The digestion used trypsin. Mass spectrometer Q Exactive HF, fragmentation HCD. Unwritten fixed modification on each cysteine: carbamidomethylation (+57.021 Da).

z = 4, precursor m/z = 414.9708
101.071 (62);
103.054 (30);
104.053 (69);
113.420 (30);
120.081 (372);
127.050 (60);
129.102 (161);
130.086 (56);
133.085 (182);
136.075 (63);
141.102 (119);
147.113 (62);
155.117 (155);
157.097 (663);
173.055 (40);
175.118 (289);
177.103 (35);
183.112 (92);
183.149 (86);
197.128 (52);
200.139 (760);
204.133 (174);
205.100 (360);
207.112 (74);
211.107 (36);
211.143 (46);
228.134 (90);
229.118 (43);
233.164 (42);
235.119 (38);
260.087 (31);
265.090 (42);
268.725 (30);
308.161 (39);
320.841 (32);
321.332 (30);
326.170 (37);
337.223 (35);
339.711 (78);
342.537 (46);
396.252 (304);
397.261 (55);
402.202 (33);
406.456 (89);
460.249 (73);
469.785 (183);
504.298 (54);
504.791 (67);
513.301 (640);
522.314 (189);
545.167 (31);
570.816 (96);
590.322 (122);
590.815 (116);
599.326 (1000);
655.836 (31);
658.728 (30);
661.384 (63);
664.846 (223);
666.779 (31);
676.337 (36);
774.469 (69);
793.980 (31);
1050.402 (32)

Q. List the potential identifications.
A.
* NITMGDSFIRPHLR | 99%

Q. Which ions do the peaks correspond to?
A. Imm-M = 104.05; Imm-F = 120.08; GD internal = 173.06; y1 = 175.12; a2 = 200.14; b2-NH3 = 211.11; b2 = 228.13; PH internal = 235.12; GDS internal = 260.09; y5++ = 339.71; y8+++ = 342.54; y6++ = 396.25; y7++ = 469.79; y8-H2O++ = 504.30; y8-NH3++ = 504.79; y8++ = 513.30; y4 = 522.31; y9++ = 570.82; y10-H2O++ = 590.32; y10-NH3++ = 590.82; y10++ = 599.33; y11-H2O++ = 655.84; y5-NH3 = 661.38; y11++ = 664.85; y6-NH3 = 774.47

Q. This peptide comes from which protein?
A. Histidinol-phosphate aminotransferase 1, chloroplastic (HISN6A, B9DHD3, Arabidopsis thaliana), residues 53 to 66 (shared; other genes: 3).

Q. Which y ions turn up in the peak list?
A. y1, y4, y5, y6, y7, y8, y9, y10 and y11.

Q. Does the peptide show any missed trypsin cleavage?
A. The peptide contains none.

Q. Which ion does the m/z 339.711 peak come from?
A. The peak at m/z 339.711 comes from y5++, that is, the last 5 residues (RPHLR), charge 2+.